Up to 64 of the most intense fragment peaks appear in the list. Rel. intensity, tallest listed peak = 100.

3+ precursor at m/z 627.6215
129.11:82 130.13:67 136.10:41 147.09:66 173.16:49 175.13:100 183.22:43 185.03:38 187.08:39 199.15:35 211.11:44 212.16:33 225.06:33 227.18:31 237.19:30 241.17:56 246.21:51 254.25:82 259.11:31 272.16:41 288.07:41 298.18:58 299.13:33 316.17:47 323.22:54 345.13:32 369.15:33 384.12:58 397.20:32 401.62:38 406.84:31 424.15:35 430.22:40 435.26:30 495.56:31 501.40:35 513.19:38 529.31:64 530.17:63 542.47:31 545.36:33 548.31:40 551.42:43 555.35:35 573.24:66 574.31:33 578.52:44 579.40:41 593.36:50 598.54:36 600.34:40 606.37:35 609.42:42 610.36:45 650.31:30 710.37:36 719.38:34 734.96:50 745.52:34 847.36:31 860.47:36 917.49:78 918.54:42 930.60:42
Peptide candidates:
1. RPS[Phospho]TQSQVGDGDGDLIR | 0.75
2. RPST[Phospho]QSQVGDGDGDLIR | 0.20
Taxon: Mus musculus; Precursor neutral mass: 1879.843 Da
Interpreted peaks, taking the likeliest candidate:
129.11,a1
175.13,y1
254.25,b2
288.07,y2
573.24,y5 or y11^2+
650.31,b5
745.52,y7
860.47,y8
917.49,y9
918.54,y9 iso1

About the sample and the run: The origin of the sample is Mus musculus. Instrument = Orbitrap Fusion Lumos. The fragment scans are low resolution (about ±0.5 m/z).